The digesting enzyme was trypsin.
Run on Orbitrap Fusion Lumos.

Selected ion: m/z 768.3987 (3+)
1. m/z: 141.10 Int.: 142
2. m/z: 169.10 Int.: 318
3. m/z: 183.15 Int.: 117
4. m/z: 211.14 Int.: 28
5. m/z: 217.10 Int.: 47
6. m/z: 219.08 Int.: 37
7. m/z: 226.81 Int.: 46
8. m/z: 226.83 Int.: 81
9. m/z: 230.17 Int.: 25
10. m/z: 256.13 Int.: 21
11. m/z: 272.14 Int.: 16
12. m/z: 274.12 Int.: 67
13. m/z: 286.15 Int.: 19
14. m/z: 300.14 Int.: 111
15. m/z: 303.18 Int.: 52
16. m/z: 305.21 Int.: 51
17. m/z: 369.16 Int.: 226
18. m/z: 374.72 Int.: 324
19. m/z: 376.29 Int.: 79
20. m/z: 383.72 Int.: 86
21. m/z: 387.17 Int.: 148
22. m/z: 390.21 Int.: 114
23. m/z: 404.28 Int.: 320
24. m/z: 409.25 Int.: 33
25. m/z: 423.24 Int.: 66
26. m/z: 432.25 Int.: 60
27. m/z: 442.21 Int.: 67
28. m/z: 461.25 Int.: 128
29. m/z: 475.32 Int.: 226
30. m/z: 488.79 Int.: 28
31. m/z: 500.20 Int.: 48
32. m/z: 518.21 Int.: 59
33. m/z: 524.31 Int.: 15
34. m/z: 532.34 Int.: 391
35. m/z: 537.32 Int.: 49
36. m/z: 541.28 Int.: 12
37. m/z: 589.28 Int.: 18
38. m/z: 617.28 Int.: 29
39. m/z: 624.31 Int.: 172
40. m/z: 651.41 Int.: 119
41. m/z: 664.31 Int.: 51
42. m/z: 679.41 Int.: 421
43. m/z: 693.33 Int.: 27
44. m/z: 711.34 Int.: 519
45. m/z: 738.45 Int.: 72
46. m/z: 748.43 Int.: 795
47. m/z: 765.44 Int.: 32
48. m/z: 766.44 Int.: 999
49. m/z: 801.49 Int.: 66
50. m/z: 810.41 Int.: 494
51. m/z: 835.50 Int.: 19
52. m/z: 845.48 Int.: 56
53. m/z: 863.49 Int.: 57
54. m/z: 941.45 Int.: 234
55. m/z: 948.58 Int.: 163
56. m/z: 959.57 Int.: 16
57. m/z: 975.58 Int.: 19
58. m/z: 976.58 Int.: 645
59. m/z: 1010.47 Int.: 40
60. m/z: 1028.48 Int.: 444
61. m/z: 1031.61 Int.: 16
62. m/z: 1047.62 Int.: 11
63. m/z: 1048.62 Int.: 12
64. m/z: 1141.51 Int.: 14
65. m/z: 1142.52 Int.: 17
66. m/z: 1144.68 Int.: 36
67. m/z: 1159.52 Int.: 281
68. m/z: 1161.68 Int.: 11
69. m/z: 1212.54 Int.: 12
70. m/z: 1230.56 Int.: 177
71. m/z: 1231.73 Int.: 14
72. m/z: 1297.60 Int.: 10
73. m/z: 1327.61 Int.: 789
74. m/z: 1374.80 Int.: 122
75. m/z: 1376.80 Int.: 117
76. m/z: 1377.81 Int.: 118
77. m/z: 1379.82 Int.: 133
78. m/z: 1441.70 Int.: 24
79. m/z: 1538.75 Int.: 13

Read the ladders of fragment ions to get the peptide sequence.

Since the precursor at m/z 768.3987 has charge 3+, its neutral mass is 2302.174 Da.

y ions, from the C-terminus, starting at water plus a proton (19.018):
y? 303.18: +284.16 = possibly Q + R (order not shown)
y? 390.21: +87.03 = S
y? 461.25: +71.04 = A
y? 624.31: +163.06 = Y
y? 711.34: +87.03 = S
y? 810.41: +99.07 = V
y? 941.45: +131.04 = M
y? 1028.48: +87.03 = S
y? 1159.52: +131.04 = M
y? 1230.56: +71.04 = A
y? 1327.61: +97.05 = P
Delta mass, final y ion to intact peptide (MH+): 975.57 = unidentified residues

b ions, from the N-terminus, starting at a proton (1.007):
b1 404.28: +403.27 = V with the terminal +304.21
b2 475.32: +71.04 = A
b3 532.34: +57.02 = G
b4 679.41: +147.07 = F
b5 766.44: +87.03 = S
b6 863.49: +97.05 = P
b7 976.58: +113.09 = L/I

What the steps support is (+304.21)-VAGFSPLPAMSMVSYAS<284.16>; they leave the rest open. L is written for L/I.

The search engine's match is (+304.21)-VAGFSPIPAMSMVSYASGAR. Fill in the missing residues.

The gap of 284.16 is GAR, calculated 284.160.
The peptide's calculated mass is 2302.177 Da.

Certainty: almost certain, 99%
Peak labels:
int. PA-CO	141.10
int. PA	169.10
int. PI-CO	183.15
int. PI	211.14
int. MS	219.08
y3-NH3	286.15
int. PAM	300.14
y3	303.18
intact tag	305.21
a1	376.29
int. PAMS	387.17
y4	390.21
b1	404.28
y5	461.25
b2	475.32
int. PAMSM	518.21
b3	532.34
y6	624.31
a4	651.41
y13²⁺	664.31
b4	679.41
y7-H2O	693.33
y7	711.34
a5	738.45
b5-H2O	748.43
b5	766.44
y8	810.41
a6	835.50
b6-H2O	845.48
b6	863.49
y9	941.45
a7	948.58
b7	976.58
y10-H2O	1010.47
y10	1028.48
y11-H2O	1141.51
y11-H2O iso1	1142.52
y11	1159.52
y12-H2O	1212.54
y12	1230.56
y13	1327.61